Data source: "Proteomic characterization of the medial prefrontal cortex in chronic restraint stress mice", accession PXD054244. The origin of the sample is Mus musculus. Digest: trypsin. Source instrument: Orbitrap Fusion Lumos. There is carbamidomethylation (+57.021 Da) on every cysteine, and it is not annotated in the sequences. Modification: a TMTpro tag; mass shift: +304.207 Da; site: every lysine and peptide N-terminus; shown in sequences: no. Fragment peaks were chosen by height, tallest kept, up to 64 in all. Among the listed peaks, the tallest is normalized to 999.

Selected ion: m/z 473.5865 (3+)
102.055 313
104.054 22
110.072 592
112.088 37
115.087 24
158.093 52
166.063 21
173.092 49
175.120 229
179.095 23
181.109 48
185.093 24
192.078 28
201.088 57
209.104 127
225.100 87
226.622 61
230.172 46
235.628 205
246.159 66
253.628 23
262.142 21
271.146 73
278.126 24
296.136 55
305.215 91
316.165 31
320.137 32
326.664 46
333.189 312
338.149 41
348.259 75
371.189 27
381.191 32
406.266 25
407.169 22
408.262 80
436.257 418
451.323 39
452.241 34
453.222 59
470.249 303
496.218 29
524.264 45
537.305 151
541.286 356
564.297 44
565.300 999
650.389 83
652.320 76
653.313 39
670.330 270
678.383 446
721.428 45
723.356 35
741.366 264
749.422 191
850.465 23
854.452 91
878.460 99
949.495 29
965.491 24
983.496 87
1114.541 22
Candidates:
1. MELAEAHSAR, confident
Modified residues: only the fixed ones; Chemical formula: C53[13C]7H100N16[15N]2O19S; Calculated monoisotopic mass: 1417.7308 Da; Matched intensity: 93%; From protein: Bridge-like lipid transfer protein family member 3B (Bltp3b, A2RSJ4); Residues: 1436-1445; Order not fixed by the main ion series: none
Matched peaks:
565.30 b2
110.07 immonium H
678.38 b3
436.26 b1
541.29 y5
102.06 immonium E
333.19 y3
470.25 y4
670.33 y6
741.37 y7
175.12 y1
235.63 y4^2
749.42 b4
537.31 a2
209.10 internal AH
878.46 b5
305.22 intact tag
854.45 y8
225.10 internal HS
983.50 y9
650.39 a3
408.26 a1
652.32 y6-H2O
271.15 y5^2
246.16 y2
226.62 y4-H2O^2
453.22 y4-NH3
201.09 internal AE
296.14 internal AHS
158.09 y1-NH3
173.09 internal AE-CO
181.11 internal AH-CO
326.66 y6-H2O^2
524.26 y5-NH3
721.43 a4
338.15 internal EAH
112.09 immonium R-NH3
723.36 y7-H2O
452.24 y4-H2O
320.14 internal EAH-H2O
316.17 y3-NH3
949.50 b6
371.19 y7^2
965.49 y9-H2O
278.13 internal AHS-H2O
850.47 a5
104.05 immonium M
262.14 y5-H2O^2